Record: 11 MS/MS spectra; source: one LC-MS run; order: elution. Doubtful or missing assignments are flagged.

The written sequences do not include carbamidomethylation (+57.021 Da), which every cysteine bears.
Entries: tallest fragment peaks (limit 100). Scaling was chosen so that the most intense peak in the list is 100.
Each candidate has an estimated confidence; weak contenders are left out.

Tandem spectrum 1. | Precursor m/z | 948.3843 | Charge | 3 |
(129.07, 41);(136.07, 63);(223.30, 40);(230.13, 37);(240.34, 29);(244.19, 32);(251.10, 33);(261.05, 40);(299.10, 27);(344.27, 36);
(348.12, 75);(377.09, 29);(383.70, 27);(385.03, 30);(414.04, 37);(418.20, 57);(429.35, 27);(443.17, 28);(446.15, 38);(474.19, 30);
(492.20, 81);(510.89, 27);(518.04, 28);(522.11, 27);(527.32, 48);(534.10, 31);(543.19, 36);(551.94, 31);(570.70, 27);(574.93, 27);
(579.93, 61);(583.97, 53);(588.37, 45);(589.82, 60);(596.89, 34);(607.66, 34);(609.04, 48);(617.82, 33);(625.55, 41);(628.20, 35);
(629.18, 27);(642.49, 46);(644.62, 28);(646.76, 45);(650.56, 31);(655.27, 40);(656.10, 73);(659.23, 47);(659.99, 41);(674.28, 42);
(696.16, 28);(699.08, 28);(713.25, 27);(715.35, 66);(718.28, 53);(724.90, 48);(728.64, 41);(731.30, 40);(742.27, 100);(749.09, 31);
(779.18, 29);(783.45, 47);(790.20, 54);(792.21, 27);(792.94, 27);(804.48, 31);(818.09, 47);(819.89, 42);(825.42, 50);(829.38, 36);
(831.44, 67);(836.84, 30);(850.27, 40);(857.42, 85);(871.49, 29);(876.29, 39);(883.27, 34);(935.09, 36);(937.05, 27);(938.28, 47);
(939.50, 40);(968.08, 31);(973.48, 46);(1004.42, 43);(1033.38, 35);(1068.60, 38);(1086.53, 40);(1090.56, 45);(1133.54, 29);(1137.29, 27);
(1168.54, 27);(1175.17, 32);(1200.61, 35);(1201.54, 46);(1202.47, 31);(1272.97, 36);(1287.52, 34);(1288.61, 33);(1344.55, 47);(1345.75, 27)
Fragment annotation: 129.07 = y1-H2O or b2(2+), 136.07 = imm(Y), 261.05 = y2, 344.27 = b3, 348.12 = y3, 429.35 = y8(2+), 474.19 = y5-H2O, 492.20 = y5, 527.32 = b10(2+), 655.27 = y6, 742.27 = y7, 825.42 = b8, 857.42 = y8, 1086.53 = y10, 1168.54 = b11, 1200.61 = y11, 1287.52 = y12, 1288.61 = y12 isotope, 1344.55 = y13, 1345.75 = y13 isotope
Assignment: KKSSYGSSNNDSY(+79.97)GSNNDDSYGSSNK selected as M+1 - very low; or KKSSYGSSNNDS(+79.97)YGSNNDDSYGSSNK selected as M+1 - very low; or KKSS(+79.97)YGSSNNDSYGSNNDDSYGSSNK selected as M+1 - very low; or KKS(+79.97)SYGSSNNDSYGSNNDDSYGSSNK selected as M+1 - very low
The site of the modification is ambiguous.

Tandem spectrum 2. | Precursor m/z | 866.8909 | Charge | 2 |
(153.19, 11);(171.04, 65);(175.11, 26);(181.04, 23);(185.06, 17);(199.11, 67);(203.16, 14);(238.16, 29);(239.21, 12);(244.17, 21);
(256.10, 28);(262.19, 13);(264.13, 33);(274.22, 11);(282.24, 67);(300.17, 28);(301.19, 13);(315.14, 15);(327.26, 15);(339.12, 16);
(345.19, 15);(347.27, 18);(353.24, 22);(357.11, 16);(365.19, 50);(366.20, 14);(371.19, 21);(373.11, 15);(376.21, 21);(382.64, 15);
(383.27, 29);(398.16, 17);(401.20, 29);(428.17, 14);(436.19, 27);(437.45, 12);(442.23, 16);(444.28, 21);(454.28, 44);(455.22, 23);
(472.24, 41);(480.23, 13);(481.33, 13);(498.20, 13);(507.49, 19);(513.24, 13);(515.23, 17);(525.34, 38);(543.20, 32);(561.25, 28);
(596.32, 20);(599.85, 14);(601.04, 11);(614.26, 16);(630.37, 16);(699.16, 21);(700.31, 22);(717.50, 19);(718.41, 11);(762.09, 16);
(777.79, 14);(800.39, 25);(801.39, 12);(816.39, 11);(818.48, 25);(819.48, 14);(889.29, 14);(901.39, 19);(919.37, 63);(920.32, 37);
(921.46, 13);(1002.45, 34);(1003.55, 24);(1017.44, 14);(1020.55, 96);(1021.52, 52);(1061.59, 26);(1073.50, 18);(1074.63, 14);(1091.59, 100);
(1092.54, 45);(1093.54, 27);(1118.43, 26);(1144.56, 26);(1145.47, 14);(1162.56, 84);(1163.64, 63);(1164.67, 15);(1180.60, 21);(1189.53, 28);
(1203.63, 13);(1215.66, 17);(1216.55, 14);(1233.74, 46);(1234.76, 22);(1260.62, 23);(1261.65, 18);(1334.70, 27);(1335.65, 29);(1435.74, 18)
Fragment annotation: 171.04 = a2, 175.11 = y1, 181.04 = b2-H2O, 199.11 = b2, 244.17 = y2-H2O, 262.19 = y2, 282.24 = b3-H2O, 300.17 = b3, 373.11 = a4, 376.21 = y3, 383.27 = b4-H2O, 401.20 = b4, 444.28 = a5, 454.28 = b5-H2O, 472.24 = b5, 515.23 = a6, 525.34 = b6-H2O, 543.20 = b6, 561.25 = y5, 596.32 = b7-H2O, 614.26 = b7, 630.37 = y6-H3PO4, 816.39 = b9, 919.37 = y9-H3PO4, 920.32 = y9-H3PO4 isotope, 1017.44 = y9, 1020.55 = y10-H3PO4, 1021.52 = y10-H3PO4 isotope, 1073.50 = b12-H3PO4, 1074.63 = b12-H3PO4 isotope, 1091.59 = y11-H3PO4, 1092.54 = y11-H3PO4 isotope, 1118.43 = y10, 1162.56 = y12-H3PO4, 1163.64 = y12-H3PO4 isotope, 1189.53 = y11, 1260.62 = y12, 1261.65 = y12 isotope, 1334.70 = y14-H3PO4, 1335.65 = y14-H3PO4 isotope, 1435.74 = y15-H3PO4
Assignment: TPTTAAATTTSS(+79.97)NANSR selected as M+1 - low; or TPTTAAATTTS(+79.97)SNANSR selected as M+1 - low; or TPTTAAATTT(+79.97)SSNANSR selected as M+1 - very low
The site of the modification is ambiguous.

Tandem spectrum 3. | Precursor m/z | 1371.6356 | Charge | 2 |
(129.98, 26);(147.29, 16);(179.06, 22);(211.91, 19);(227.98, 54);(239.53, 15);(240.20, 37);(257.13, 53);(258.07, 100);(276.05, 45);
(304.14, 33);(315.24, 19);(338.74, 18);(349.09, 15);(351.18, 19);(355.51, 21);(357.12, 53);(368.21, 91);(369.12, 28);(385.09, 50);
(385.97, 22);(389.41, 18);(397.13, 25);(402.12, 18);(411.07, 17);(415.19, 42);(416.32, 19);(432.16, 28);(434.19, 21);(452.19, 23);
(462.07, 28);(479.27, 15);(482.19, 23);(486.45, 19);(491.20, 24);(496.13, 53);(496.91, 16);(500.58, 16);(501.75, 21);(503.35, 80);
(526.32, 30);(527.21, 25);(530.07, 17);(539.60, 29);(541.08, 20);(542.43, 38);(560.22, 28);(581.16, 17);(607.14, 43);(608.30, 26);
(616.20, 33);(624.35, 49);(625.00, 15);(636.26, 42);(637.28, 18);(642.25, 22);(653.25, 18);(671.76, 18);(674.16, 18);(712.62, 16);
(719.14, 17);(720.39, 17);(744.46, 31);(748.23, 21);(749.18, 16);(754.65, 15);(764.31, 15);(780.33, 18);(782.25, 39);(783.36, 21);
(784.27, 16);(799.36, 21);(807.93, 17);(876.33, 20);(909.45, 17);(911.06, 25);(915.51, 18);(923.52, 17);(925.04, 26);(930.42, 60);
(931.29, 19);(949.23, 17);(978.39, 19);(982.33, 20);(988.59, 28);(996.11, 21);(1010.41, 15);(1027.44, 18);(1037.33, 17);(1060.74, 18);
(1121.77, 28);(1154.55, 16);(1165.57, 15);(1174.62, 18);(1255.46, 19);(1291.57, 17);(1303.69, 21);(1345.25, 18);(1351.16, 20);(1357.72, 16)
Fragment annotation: 147.29 = y1, 276.05 = y2, 389.41 = y3, 397.13 = b4-H2O, 415.19 = b4, 503.35 = y4, 526.32 = b5-NH3, 616.20 = y5, 653.25 = b6-H2O, 744.46 = y6, 782.25 = b7-NH3, 783.36 = b7-NH3 isotope, 799.36 = b7, 909.45 = b8-H2O, 930.42 = y8, 931.29 = y8 isotope, 1027.44 = a9 or y9-NH3, 1037.33 = b9-H2O, 1165.57 = b10-H2O
Assignment: DGNQQQQQQQQQEENGEQINLEK selected as M+1 - moderate; or DGNQQQQQQQQQEEN(+0.98)GEQINLEK - very low
A deamidated peptide is hard to tell from a heavier isotope of the unmodified one.

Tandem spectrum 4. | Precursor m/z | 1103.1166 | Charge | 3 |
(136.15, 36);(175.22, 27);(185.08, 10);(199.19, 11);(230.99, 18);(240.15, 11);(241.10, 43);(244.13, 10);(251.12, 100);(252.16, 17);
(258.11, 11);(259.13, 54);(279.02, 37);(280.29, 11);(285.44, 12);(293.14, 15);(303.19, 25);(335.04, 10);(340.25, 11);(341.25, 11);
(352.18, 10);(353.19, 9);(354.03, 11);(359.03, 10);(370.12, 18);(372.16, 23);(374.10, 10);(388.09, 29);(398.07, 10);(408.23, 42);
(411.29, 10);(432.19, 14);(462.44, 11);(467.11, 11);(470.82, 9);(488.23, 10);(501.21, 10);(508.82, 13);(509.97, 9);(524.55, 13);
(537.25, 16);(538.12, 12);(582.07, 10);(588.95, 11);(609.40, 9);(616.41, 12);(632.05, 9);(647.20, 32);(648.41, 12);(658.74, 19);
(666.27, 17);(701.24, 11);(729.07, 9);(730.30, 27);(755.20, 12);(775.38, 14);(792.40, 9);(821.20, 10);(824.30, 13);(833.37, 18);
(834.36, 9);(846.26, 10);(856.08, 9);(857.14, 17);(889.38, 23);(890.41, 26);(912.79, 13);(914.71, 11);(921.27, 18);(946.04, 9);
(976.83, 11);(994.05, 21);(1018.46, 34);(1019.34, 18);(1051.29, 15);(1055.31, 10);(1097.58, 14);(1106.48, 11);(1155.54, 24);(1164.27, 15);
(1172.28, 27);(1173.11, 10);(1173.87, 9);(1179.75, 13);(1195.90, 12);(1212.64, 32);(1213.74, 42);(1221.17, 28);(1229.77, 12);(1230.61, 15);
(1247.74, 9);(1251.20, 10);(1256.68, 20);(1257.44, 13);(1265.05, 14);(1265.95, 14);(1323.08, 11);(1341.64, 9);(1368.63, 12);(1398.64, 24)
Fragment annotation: 136.15 = imm(Y), 175.22 = y1, 251.12 = a2, 279.02 = b2, 303.19 = y2, 408.23 = b3, 432.19 = y3, 537.25 = b4, 647.20 = y5, 666.27 = b5, 775.38 = y6, 792.40 = y14(2+), 857.14 = y15(2+), 889.38 = y7, 1018.46 = y8, 1019.34 = y8 isotope, 1155.54 = y9, 1172.28 = y20(2+), 1212.64 = y10, 1229.77 = y21(2+), 1265.05 = y22(2+), 1341.64 = y11, 1398.64 = y12
Assignment: DYEEELAN(+0.98)DQEEEEGQGEGHENQSQEQR - low; or DYEEELANDQ(+0.98)EEEEGQGEGHENQSQEQR - low
The site of the modification is ambiguous.

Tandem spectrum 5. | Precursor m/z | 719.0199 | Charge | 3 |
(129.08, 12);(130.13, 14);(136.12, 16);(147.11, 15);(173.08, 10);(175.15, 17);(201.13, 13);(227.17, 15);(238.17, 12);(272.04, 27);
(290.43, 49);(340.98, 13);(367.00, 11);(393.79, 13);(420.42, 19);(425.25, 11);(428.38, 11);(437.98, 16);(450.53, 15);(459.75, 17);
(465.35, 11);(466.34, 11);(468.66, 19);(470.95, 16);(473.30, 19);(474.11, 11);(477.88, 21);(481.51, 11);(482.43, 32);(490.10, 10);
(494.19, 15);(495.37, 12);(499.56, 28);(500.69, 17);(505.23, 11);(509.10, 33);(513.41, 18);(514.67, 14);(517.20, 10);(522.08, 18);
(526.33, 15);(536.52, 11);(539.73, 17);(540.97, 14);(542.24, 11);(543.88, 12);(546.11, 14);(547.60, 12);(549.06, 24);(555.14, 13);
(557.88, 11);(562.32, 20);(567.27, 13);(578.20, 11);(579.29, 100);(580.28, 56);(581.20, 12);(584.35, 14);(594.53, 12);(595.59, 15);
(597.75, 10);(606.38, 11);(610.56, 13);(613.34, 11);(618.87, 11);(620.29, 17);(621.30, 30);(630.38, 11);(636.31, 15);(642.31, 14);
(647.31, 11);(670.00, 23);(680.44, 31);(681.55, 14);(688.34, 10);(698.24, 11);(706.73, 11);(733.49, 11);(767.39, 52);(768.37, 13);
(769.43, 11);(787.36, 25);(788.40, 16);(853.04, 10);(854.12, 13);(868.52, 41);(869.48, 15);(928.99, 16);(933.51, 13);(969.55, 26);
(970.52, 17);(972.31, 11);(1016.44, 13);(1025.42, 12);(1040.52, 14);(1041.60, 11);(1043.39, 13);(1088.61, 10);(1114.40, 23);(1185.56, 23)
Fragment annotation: 147.11 = a2, 175.15 = y1 or b2, 272.04 = y2, 290.43 = y5(2+), 393.79 = b7(2+), 473.30 = b10-H3PO4(2+), 482.43 = y4, 505.23 = b5, 509.10 = b11-H3PO4(2+), 557.88 = b11(2+), 579.29 = y5, 680.44 = y6, 681.55 = y6 isotope, 688.34 = b7-H3PO4, 767.39 = y7, 787.36 = b8-H3PO4, 868.52 = y8, 869.48 = y8 isotope, 969.55 = y9, 970.52 = y9 isotope, 972.31 = b9, 1040.52 = y10, 1041.60 = y10 isotope, 1043.39 = b10, 1114.40 = b11, 1185.56 = b12
Assignment: SSSSRNS(+79.97)VSAAATTSTPPLPR selected as M+1 - very low; or S(+79.97)SSSRNSVSAAATTSTPPLPR selected as M+1 - very low; or SS(+79.97)SSRNSVSAAATTSTPPLPR selected as M+1 - very low; or SSS(+79.97)SRNSVSAAATTSTPPLPR selected as M+1 - very low
The site of the modification is ambiguous.

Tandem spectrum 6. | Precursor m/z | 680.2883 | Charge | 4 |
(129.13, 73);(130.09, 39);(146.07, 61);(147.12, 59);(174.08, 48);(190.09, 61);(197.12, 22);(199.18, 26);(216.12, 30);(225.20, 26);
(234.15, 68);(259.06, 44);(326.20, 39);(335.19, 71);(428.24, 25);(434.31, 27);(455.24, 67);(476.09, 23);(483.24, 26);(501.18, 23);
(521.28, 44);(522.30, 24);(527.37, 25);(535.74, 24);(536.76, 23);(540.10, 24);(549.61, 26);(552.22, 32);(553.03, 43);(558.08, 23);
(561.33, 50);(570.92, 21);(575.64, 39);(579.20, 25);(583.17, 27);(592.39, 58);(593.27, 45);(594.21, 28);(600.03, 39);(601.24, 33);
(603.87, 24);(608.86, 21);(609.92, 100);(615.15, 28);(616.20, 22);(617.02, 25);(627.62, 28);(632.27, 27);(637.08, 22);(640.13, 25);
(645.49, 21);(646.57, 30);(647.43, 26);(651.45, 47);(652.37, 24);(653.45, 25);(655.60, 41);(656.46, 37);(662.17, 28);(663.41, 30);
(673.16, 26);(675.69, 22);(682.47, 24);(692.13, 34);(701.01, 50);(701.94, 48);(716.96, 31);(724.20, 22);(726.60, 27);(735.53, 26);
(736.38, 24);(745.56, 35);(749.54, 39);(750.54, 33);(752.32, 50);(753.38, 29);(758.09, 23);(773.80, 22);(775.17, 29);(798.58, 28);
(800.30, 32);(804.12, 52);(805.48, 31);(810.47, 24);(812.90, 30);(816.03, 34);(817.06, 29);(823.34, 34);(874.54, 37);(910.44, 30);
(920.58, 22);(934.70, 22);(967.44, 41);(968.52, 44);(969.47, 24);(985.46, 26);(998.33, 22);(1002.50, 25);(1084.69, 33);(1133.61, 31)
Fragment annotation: 129.13 = y1-H2O, 147.12 = y1, 234.15 = y2, 335.19 = y3, 434.31 = y4, 476.09 = b4, 521.28 = y5, 592.39 = y6, 609.92 = b10-H3PO4(2+), 655.60 = precursor-H3PO4(4+), 675.69 = precursor-H2O(4+), 752.32 = y7, 753.38 = y7 isotope, 823.34 = y8, 910.44 = y9, 967.44 = y10
Assignment: MESQQLS(+79.97)QHS(+79.97)PISHGSACASVTSK selected as M+1 - very low; or MES(+79.97)QQLSQHS(+79.97)PISHGSACASVTSK selected as M+1 - very low; or MESQQLSQHS(+79.97)PIS(+79.97)HGSACASVTSK selected as M+1 - very low; or MES(+79.97)QQLS(+79.97)QHSPISHGSACASVTSK selected as M+1 - very low
The site of the modification is ambiguous.

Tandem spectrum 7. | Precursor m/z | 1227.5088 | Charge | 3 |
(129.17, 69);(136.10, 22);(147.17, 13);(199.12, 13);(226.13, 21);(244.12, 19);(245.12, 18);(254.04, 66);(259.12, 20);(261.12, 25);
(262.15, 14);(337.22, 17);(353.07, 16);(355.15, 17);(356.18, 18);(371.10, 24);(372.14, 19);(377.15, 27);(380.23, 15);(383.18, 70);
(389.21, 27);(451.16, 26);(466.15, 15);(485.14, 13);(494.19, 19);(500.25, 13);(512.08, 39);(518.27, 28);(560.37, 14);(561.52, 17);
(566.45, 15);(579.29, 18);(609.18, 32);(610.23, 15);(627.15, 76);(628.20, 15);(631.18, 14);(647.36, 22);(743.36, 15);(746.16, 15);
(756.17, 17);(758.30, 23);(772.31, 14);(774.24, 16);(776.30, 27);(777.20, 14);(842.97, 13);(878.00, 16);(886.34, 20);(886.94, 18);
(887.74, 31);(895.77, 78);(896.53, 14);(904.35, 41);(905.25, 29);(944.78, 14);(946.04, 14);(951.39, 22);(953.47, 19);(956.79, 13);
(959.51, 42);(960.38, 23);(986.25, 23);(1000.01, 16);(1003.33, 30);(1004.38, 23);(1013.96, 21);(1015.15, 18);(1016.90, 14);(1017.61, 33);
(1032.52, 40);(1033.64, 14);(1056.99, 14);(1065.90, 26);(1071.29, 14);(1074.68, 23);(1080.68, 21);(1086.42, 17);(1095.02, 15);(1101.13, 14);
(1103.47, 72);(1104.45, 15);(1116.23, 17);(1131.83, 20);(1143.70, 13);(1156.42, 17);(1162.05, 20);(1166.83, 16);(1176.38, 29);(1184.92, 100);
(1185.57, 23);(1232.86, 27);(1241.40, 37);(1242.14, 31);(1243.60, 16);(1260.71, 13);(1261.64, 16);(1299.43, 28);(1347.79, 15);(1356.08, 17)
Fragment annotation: 129.17 = y1-H2O, 136.10 = imm(Y), 147.17 = y1, 244.12 = y2-NH3, 261.12 = y2, 389.21 = y3, 500.25 = y4-H2O, 518.27 = y4, 566.45 = y9(2+), 647.36 = y5, 758.30 = y6-H2O, 776.30 = y6, 777.20 = y6 isotope, 895.77 = y15(2+), 904.35 = y7, 905.25 = y7 isotope, 946.04 = b15(2+), 959.51 = y16(2+), 986.25 = b8-H3PO4, 1016.90 = y17(2+), 1032.52 = y8, 1033.64 = y8 isotope, 1074.68 = y18(2+), 1103.47 = y19(2+), 1184.92 = y20(2+), 1241.40 = y21(2+), 1243.60 = y10-NH3, 1260.71 = y10
Assignment: S(+79.97)S(+79.97)DEEDFNDIYGDDKPTTTEEVKKEEEQNK selected as M+1 - high

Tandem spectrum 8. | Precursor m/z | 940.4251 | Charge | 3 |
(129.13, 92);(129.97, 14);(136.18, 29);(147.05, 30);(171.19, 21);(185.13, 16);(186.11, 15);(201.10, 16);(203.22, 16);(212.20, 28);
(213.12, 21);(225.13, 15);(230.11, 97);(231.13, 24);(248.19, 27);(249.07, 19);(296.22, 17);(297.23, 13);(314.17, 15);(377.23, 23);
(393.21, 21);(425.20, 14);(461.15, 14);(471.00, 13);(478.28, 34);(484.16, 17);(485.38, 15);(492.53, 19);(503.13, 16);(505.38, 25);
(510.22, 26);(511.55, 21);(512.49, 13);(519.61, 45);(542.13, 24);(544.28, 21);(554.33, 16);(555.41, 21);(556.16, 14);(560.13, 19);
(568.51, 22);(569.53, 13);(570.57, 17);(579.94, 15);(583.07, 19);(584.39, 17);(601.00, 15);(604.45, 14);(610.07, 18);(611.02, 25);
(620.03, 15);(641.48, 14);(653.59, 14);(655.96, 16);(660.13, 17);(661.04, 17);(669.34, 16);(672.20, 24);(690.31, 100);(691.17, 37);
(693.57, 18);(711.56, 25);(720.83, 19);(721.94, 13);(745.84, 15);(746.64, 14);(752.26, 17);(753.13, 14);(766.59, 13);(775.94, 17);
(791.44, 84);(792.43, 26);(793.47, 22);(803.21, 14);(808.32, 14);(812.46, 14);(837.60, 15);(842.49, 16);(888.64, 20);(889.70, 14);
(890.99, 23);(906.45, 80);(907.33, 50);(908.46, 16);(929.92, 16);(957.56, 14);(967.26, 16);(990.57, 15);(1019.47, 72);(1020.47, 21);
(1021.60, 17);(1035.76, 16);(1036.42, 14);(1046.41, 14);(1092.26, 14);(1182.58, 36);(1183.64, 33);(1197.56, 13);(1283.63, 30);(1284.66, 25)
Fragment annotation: 129.13 = y1-H2O, 136.18 = imm(Y), 147.05 = y1, 212.20 = b2-H2O, 230.11 = b2, 248.19 = y2, 377.23 = y3, 478.28 = y4, 519.61 = b10-H3PO4(2+), 604.45 = b12-H3PO4(2+), 653.59 = b12(2+), 690.31 = y6, 691.17 = y6 isotope, 791.44 = y7, 792.43 = y7 isotope, 842.49 = y15(2+), 906.45 = y8, 907.33 = y8 isotope, 1019.47 = y9, 1020.47 = y9 isotope, 1036.42 = b9, 1182.58 = y10, 1183.64 = y10 isotope, 1283.63 = y11, 1284.66 = y11 isotope
Assignment: TKS(+79.97)GES(+79.97)TGKVVAETTYIDTPDTETK selected as M+1 - low; or TKS(+79.97)GEST(+79.97)GKVVAETTYIDTPDTETK selected as M+1 - very low; or TKSGES(+79.97)T(+79.97)GKVVAETTYIDTPDTETK selected as M+1 - very low
The site of the modification is ambiguous.

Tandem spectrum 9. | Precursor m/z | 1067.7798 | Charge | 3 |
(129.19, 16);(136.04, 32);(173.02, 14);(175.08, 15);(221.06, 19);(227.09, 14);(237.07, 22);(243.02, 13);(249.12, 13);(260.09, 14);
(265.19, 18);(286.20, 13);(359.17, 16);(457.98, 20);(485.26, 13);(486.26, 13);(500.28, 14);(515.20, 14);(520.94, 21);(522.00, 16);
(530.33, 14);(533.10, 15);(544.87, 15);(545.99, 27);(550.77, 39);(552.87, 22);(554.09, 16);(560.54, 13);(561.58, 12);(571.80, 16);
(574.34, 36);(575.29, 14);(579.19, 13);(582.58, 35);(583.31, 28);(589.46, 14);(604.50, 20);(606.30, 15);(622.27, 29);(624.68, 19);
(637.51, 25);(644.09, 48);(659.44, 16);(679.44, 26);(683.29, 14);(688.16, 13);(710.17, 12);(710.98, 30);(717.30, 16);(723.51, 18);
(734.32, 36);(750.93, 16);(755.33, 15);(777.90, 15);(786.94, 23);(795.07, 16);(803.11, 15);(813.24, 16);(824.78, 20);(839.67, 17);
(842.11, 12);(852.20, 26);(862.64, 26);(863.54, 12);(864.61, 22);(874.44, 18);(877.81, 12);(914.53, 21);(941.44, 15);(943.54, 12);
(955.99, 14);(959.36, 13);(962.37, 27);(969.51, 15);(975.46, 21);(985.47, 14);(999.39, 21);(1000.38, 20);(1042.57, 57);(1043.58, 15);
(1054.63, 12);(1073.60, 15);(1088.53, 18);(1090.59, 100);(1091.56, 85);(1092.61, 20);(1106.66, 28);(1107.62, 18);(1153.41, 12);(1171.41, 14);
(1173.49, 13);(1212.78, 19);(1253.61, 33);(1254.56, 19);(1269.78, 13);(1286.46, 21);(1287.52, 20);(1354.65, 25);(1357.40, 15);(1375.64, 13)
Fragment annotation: 136.04 = imm(Y), 286.20 = y2-NH3, 544.87 = b9-H3PO4(2+), 574.34 = y5, 575.29 = y5 isotope, 644.09 = b10(2+) or a5, 734.32 = y6, 864.61 = y16(2+), 959.36 = b8-H3PO4, 975.46 = y8-H2O, 1090.59 = y9, 1091.56 = y9 isotope, 1253.61 = y10, 1254.56 = y10 isotope, 1354.65 = y11, 1357.40 = b24(2+)
Assignment: MS(+79.97)DEEHTFETADAGSSATYPMQCSALRK selected as M+1 - very low; or MSDEEHTFET(+79.97)ADAGSSATYPMQCSALRK selected as M+1 - very low; or MSDEEHT(+79.97)FETADAGSSATYPMQCSALRK selected as M+1 - very low
The site of the modification is ambiguous.

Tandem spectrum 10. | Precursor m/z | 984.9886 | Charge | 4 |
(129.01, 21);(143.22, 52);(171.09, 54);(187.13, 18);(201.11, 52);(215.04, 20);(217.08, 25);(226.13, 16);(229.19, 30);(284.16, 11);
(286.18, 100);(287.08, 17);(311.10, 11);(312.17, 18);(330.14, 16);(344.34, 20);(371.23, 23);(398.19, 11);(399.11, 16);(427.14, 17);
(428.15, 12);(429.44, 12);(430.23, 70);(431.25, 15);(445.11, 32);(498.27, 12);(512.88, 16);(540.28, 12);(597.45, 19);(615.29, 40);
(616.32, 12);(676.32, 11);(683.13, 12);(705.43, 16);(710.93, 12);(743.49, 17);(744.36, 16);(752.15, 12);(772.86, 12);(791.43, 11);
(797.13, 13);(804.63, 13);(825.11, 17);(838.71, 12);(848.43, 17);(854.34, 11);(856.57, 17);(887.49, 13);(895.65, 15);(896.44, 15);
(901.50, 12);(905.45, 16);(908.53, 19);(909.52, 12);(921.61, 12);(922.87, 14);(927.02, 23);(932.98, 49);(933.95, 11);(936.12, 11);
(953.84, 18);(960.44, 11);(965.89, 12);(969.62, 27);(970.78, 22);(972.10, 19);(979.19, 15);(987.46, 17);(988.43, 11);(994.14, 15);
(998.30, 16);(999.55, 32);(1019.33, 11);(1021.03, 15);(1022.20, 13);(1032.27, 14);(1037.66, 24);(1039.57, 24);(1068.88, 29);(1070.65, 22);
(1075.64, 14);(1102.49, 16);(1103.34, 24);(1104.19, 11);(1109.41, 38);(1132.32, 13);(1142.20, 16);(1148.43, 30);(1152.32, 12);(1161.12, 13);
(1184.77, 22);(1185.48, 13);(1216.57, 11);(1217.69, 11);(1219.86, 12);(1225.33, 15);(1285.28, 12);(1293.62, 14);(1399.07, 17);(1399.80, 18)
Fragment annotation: 143.22 = a2, 171.09 = b2, 286.18 = b3, 371.23 = a4, 430.23 = y4, 431.25 = y4 isotope, 540.28 = y5-H2O, 615.29 = y6 or b6, 743.49 = y7, 856.57 = y8, 896.44 = b9-H2O, 932.98 = y26-H3PO4(3+) or y25(3+), 960.44 = precursor-H3PO4(4+), 1039.57 = y10-H3PO4
Assignment: AVDIDTIDAQPLHEGPKIDDSPQDEVNS(+79.97)IKGKPADK selected as M+1 - moderate; or AVDIDTIDAQPLHEGPKIDDS(+79.97)PQDEVNSIKGKPADK selected as M+1 - very low; or AVDIDT(+79.97)IDAQPLHEGPKIDDSPQDEVNSIKGKPADK selected as M+1 - very low
The site of the modification is ambiguous.

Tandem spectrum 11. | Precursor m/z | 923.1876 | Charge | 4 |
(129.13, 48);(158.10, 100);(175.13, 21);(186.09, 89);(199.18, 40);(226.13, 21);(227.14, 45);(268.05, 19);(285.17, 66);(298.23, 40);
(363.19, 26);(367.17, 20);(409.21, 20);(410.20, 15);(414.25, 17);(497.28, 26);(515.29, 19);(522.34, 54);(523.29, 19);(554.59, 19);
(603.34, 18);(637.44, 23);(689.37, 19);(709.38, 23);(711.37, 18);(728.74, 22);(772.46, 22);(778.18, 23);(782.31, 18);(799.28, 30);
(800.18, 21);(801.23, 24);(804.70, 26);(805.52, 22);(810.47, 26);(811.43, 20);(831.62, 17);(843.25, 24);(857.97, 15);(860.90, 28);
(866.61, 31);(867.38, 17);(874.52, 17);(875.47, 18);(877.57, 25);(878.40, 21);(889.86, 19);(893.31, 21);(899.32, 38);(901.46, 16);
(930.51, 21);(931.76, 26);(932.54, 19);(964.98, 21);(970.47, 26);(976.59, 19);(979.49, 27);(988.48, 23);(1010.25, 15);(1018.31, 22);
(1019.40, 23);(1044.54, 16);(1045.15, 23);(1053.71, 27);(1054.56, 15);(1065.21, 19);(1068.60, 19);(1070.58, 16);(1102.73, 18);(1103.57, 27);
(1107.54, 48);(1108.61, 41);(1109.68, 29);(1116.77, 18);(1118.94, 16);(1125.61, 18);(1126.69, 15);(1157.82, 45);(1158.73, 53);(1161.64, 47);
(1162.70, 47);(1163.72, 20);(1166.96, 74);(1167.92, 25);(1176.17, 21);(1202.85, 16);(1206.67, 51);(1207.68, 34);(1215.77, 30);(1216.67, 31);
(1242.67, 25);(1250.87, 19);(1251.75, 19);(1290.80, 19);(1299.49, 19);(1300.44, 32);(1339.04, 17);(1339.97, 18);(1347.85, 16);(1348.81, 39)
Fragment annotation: 158.10 = a2, 175.13 = y1, 186.09 = b2, 285.17 = b3, 409.21 = y3, 497.28 = b10(2+), 522.34 = y4, 523.29 = y4 isotope, 637.44 = y5, 899.32 = y24(3+) or y25-H3PO4(3+), 901.46 = y7, 970.47 = y8-H3PO4, 976.59 = b20-H2O(2+) or b10-NH3, 1107.54 = y9-H3PO4, 1108.61 = y9-H3PO4 isotope, 1161.64 = b12, 1206.67 = y10-H3PO4, 1207.68 = y10-H3PO4 isotope, 1242.67 = b25(2+), 1300.44 = y23(2+), 1348.81 = y24(2+)
Assignment: NAVSTKPTPPPAPEAS(+79.97)AESGLSSKVHS(+79.97)YTDLAYR selected as M+1 - very low; or NAVSTKPTPPPAPEAS(+79.97)AESGLSS(+79.97)KVHSYTDLAYR selected as M+1 - very low; or NAVSTKPTPPPAPEAS(+79.97)AESGLSSKVHSYT(+79.97)DLAYR selected as M+1 - very low; or NAVSTKPTPPPAPEASAES(+79.97)GLSSKVHS(+79.97)YTDLAYR selected as M+1 - very low
The site of the modification is ambiguous.

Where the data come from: Source species: Saccharomyces cerevisiae. Protease: trypsin. MS used: Orbitrap Fusion Lumos. Fragment masses are of low resolution, good to about 0.5 m/z.